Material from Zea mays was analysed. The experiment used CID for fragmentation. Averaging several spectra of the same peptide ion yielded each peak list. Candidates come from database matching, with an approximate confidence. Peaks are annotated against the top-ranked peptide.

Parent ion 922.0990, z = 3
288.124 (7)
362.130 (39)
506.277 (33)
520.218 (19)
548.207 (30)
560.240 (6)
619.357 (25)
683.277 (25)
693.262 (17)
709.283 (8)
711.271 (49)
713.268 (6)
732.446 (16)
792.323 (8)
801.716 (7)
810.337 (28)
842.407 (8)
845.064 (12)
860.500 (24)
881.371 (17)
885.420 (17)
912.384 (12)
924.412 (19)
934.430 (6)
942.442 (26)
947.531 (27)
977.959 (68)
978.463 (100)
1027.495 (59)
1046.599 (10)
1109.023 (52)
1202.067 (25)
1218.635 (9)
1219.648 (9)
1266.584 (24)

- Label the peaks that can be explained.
  y4	506.277
y5	619.357
y6	732.446
y8	860.500
y9	947.531
y10	1046.599
y12	1218.635
y16++	885.420
y17++	942.442
y18++	977.959
y19++	1027.495
y20++	1109.023
y21++	1202.067
y21+++	801.716
y22++	1266.584
b3	362.130
b4	548.207
b5	711.271
b6	810.337
b7	881.371
b5-H2O	693.262
b6-H2O	792.323
a4	520.218
a5	683.277
y18++ 13C	978.463
y12 13C	1219.648

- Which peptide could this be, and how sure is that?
  1) TMEWYVANSDYWGDVSGALLPHPR | 0.99